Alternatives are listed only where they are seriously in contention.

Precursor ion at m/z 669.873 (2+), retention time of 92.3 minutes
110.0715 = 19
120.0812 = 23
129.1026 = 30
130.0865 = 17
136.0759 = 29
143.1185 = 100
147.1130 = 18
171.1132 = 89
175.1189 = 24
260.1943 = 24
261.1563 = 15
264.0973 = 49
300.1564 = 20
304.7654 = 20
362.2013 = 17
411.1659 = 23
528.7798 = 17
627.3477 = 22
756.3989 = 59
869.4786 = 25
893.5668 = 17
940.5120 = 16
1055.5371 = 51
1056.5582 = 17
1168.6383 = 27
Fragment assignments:
* 147.11 = y1
* 261.16 = y2
* 362.20 = y3
* 756.40 = y7
* 869.48 = y8
* 940.51 = y9
* 1055.54 = y10
* 1168.64 = y11
* 171.11 = b2
* 129.10 = y1-H2O
* 130.09 = y1-NH3
* 143.12 = a2
* 300.16 = internal LDA
* 110.07 = imm H
Top candidate: AVLDALGSHLTNK [99%]
Modified residues: none | Elemental formula: C58H99N17O19 | Monoisotopic mass: 1337.7303 Da | Explained intensity: 66% | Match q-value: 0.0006 | Neutral mass: 1337.731 Da | Residues the ladder does not order: A1-V2, G7-L10

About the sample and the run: Digested with trypsin. Acquisition was done on Q Exactive.